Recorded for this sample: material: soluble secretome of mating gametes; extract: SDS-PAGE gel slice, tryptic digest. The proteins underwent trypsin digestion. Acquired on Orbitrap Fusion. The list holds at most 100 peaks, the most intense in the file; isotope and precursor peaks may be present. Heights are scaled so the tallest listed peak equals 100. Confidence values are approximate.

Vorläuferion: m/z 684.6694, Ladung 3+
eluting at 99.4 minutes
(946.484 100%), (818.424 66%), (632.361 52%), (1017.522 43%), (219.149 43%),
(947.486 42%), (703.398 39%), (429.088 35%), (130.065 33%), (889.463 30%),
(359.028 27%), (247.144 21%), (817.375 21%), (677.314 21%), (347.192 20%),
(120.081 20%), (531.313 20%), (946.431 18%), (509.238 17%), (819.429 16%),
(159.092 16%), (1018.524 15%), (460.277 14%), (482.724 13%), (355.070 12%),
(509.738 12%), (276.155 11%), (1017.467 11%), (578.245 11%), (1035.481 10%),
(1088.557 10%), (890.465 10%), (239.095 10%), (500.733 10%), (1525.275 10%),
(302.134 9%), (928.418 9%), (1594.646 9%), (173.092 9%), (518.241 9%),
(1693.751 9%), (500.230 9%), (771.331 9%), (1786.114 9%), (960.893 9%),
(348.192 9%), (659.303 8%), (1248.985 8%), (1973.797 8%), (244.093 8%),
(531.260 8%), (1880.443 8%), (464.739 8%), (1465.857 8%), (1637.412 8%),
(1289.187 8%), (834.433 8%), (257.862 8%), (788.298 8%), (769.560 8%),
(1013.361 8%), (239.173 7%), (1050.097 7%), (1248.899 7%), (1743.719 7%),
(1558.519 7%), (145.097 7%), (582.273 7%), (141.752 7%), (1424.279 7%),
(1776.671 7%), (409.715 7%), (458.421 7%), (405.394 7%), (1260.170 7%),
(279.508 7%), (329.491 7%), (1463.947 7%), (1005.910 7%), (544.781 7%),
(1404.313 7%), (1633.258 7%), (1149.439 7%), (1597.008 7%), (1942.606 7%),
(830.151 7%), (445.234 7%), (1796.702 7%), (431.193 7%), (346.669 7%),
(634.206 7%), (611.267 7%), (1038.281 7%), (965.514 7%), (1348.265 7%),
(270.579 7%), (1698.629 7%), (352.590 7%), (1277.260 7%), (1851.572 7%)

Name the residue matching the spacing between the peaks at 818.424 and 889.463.
Measured gap 71.039 versus residue mass 71.037: a match to alanine (A).

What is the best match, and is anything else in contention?
#1 VFTEAEWTAAGADATALAEK, high, 99%

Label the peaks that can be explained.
[(276.155, "y2"), (347.192, "y3"), (460.277, "y4"), (531.313, "y5"), (632.361, "y6"), (703.398, "y7"), (818.424, "y8"), (409.715, "y8^2"), (889.463, "y9"), (445.234, "y9^2"), (946.484, "y10"), (1017.522, "y11"), (1088.557, "y12"), (544.781, "y12^2"), (247.144, "b2"), (677.314, "b6"), (1035.481, "b9"), (464.739, "y10-H2O^2"), (659.303, "b6-H2O"), (946.431, "b8-H2O"), (1017.467, "b9-H2O"), (219.149, "a2"), (145.097, "int. TA-CO"), (173.092, "int. TA"), (244.093, "int. GAD"), (302.134, "int. TEA"), (120.081, "F immonium"), (159.092, "W immonium"), (819.429, "y8 isotope"), (890.465, "y9 isotope"), (947.486, "y10 isotope"), (1018.524, "y11 isotope")]

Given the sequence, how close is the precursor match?
The expected m/z is 684.6689, making the error +0.8 ppm.

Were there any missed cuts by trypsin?
No.

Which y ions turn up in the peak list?
y2, y3, y4, y5, y6, y7, y8, y9, y10, y11 and y12.